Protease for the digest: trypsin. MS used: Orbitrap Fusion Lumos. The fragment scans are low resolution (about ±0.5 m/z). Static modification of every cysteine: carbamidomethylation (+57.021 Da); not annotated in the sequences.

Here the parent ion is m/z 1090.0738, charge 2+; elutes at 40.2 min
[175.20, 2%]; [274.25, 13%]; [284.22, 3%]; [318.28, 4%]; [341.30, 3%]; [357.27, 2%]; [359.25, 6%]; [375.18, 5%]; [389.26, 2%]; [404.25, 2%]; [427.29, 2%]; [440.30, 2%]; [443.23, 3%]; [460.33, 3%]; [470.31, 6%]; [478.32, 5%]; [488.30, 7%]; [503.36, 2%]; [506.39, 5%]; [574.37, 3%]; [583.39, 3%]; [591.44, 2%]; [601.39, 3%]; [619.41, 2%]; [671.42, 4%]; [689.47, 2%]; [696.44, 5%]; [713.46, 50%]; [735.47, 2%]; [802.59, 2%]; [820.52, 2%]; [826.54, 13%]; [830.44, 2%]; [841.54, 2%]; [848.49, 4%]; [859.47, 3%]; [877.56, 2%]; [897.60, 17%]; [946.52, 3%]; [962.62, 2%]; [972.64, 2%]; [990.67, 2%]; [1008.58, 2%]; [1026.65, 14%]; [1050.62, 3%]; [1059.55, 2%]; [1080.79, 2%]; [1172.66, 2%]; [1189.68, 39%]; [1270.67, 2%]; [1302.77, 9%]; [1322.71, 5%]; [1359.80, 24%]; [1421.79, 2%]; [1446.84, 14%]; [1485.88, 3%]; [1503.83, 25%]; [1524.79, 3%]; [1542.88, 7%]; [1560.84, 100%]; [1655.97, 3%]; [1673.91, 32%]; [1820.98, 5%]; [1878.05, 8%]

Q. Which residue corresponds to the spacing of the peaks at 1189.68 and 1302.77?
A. Gap of 113.09 observed, consistent with residue mass 113.08 for leucine or isoleucine (L/I).

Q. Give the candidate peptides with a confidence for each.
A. {"STIGFIGGSGIYEALPLNDVR": "99%"}

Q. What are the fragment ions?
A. 175.20 is y(1), 274.25 is y(2) or a(3), 284.22 is b(3)-H2O, 341.30 is b(4)-H2O, 359.25 is b(4), 389.26 is y(3), 478.32 is a(5), 488.30 is b(5)-H2O, 503.36 is y(4), 506.39 is b(5), 591.44 is a(6), 601.39 is b(6)-H2O, 619.41 is b(6), 671.42 is y(12)-H2O^2, 696.44 is y(6)-NH3, 713.46 is y(6), 802.59 is b(9)-H2O, 820.52 is b(9), 826.54 is y(7), 859.47 is b(10)-H2O, 877.56 is b(10), 897.60 is y(8), 962.62 is a(11), 972.64 is b(11)-H2O, 990.67 is b(11), 1008.58 is y(9)-H2O, 1026.65 is y(9), 1172.66 is y(10)-NH3, 1189.68 is y(10), 1302.77 is y(11), 1359.80 is y(12), 1446.84 is y(13), 1485.88 is y(14)-H2O, 1503.83 is y(14), 1542.88 is y(15)-H2O, 1560.84 is y(15), 1655.97 is y(16)-H2O, 1673.91 is y(16), 1820.98 is y(17), 1878.05 is y(18)

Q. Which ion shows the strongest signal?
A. The signal at m/z 1560.84 is annotated y(15): the last 15 residues (GGSGIYEALPLNDVR), charge 1+.

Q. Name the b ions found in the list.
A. b4, b5, b6, b9, b10 and b11.

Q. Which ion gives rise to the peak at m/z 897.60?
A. The ion y(8) gives the peak at m/z 897.60; it corresponds to the last 8 residues (ALPLNDVR), charge 1+.